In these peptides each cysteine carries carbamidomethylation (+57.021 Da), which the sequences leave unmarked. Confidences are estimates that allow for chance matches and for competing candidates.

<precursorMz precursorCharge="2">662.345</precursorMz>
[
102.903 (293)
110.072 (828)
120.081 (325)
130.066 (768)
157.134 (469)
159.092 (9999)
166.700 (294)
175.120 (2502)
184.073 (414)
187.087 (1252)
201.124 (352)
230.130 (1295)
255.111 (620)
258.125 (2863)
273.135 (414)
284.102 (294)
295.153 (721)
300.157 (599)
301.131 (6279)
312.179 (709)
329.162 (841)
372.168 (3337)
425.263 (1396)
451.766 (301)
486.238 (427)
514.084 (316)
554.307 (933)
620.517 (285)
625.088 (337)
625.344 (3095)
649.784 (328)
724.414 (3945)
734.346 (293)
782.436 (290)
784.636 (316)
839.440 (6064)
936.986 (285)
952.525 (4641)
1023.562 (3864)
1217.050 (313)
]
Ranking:
  (+43.01)-AWALDVAELHR | 99%
Molecular formula: C59H90N18O17; Residues the ladder does not order: A1-W2
Fragment matches:
110.07,imm H
159.09,imm W
175.12,y1+
230.13,internal-WA-CO
258.13,internal-WA
273.14,a2+
295.15,y2-NH3+
300.16,internal-ALD
301.13,b2+
312.18,y2+
372.17,b3+
425.26,y3+
486.24,internal-WALD
554.31,y4+
625.34,y5+
724.41,y6+
839.44,y7+
952.53,y8+
1023.56,y9+

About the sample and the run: The sample originates from Homo sapiens. Sample details: clinical group: histologically normal; time: adult; material: heart; extract: basic reversed-phase peptide fractionation; method: basic reversed-phase fractionation, LTQ Orbitrap Velos; fraction: 25. The protease used was trypsin. MS2 fragmentation method: HCD.